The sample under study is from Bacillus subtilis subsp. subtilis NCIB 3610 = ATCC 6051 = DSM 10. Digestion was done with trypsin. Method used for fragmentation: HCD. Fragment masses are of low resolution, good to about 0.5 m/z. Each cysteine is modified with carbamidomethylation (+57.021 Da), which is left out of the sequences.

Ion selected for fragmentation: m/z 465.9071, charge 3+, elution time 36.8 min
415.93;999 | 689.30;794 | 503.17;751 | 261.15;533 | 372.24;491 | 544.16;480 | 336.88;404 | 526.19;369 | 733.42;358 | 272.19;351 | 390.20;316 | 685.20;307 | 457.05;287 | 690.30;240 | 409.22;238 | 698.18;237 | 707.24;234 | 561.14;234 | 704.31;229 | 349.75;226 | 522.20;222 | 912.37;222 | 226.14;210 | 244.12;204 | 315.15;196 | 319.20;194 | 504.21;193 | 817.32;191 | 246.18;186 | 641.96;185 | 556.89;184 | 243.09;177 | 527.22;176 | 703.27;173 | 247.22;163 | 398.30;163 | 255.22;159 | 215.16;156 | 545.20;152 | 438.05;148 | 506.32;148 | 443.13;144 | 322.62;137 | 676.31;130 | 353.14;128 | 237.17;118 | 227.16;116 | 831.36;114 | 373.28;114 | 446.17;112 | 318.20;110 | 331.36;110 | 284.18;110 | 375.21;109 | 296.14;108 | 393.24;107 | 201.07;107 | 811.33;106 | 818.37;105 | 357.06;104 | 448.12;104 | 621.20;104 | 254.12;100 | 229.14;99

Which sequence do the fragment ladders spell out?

Given a precursor m/z of 465.9071 and a charge of 3+, the neutral mass equals 1394.699 Da.

From a start of water plus a proton (19.018), the y ions read from the C-terminal end:
y2 261.15: +242.13 = a gap, perhaps E + L/I, or K/Q + N
y3 390.20: +129.05 = E
y4 503.17: +112.97 = L/I
y5 689.30: +186.13 = W
Beyond the last y ion, up to the whole peptide (MH+): 706.41 = a gap, not read here

The b series is read from the N-terminus and starts from a proton (1.007):
b2 315.15: +314.14 = a gap, perhaps K/Q + W
b3 443.13: +127.98 = K/Q
b4 544.16: +101.03 = T
b5 707.24: +163.08 = Y

Partial sequence: [314.14 Da](K/Q)TYWLE[242.13 Da]. Leu and Ile weigh the same, so both are written L.

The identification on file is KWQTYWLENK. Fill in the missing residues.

Gap 314.14 -> KW (314.174)
Gap 242.13 -> NK (242.138)
Total: 1394.698 Da calculated, 1394.699 Da from the precursor.

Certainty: near certain
Peak assignments: y5 at 689.30; y4 at 503.17; y2 at 261.15; b4 at 544.16; b4-H2O at 526.19; y3 at 390.20; y5 M+1 at 690.30; b5 at 707.24; y2-NH3 at 244.12; b2 at 315.15; y4 M+1 at 504.21; b4-H2O M+1 at 527.22; b4 M+1 at 545.20; b3 at 443.13